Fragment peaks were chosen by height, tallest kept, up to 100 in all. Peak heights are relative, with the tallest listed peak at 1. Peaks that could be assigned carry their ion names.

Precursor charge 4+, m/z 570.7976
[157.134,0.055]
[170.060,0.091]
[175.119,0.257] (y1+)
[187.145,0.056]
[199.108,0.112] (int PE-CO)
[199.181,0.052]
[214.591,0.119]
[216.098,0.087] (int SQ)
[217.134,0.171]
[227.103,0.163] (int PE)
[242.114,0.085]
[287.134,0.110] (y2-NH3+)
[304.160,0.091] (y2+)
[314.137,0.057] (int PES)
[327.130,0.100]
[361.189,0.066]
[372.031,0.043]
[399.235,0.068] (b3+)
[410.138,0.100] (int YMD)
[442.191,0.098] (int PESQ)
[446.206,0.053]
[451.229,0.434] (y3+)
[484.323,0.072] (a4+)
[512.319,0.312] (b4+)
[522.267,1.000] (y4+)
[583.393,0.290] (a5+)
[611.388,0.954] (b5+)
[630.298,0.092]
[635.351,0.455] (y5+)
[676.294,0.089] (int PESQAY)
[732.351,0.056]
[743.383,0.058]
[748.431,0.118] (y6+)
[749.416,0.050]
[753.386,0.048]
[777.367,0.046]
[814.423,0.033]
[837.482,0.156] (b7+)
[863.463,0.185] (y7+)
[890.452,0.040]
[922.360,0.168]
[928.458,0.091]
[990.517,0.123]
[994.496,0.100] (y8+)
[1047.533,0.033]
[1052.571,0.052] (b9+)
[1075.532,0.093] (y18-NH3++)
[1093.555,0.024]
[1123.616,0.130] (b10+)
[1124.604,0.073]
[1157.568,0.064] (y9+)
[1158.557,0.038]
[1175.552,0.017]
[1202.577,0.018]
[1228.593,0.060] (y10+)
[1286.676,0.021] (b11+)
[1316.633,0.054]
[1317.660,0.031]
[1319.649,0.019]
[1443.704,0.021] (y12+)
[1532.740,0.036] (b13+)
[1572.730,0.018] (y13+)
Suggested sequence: IRELVPESQAYMDLLAFER
Certainty: 0.99
Modified residues: none
Formula: C102H162N26O31S
Monoisotopic mass: 2279.1620 Da
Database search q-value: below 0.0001

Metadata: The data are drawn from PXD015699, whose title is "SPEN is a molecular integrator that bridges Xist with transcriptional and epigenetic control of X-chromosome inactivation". This one is from Mus musculus. Experimental condition: material: nuclear extract; extract: GFP-trap immunoprecipitate. Cleavage enzyme: trypsin. Measured on Q Exactive HF-X (HCD).